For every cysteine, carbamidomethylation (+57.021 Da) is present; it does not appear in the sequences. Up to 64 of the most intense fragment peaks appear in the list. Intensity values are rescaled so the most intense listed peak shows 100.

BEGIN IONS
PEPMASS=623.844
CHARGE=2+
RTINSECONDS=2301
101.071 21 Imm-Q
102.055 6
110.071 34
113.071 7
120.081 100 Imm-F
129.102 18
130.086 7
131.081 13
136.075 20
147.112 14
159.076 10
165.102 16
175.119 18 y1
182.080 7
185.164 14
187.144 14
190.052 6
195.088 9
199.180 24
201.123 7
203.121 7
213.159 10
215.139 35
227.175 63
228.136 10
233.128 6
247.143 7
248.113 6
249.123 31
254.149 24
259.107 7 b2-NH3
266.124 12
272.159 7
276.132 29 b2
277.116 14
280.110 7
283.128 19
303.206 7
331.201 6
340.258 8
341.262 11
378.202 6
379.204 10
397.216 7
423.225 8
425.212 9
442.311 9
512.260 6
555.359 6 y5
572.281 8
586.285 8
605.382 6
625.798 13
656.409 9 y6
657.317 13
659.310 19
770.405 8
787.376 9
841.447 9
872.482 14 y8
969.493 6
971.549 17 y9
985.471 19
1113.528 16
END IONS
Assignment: FQVTDTPGLLR (99%)
Mods: none | Molecular formula: C56H91N15O17 | Monoisotopic mass: 1245.6717 Da | Matched intensity: 24% | Measured neutral mass: 1245.673 Da
Apparently also in the isolation window: GTIVFVHGAPTQSFSYR, charge 3, m/z 622.99; its peaks: b2 = 159.076 | b3 = 272.159 | y3 = 425.212 | y4 = 572.281 | y5 = 659.310 | y6 = 787.376 | y8 = 985.471 | y10 = 1113.528

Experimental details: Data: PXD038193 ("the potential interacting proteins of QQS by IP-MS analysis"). Material from Arabidopsis thaliana was analysed. The study looks for proteins that interact with QQS in Arabidopsis anthers at flower stages 12-15. Anthers from plants overexpressing tagged QQS (35S:QQS-Flag or 35S:QQS-GFP) and from wild type were immunoprecipitated with anti-FLAG or anti-GFP and analysed by MS. Wild type serves as the background control for each tag. Recorded for this sample: material: anthers; time: flower stage 12-15; genotype: QQS overexpression (35S:QQS-GFP); extract: anti-GFP immunoprecipitation. Digestion was done with trypsin. Instrument: LTQ, HCD.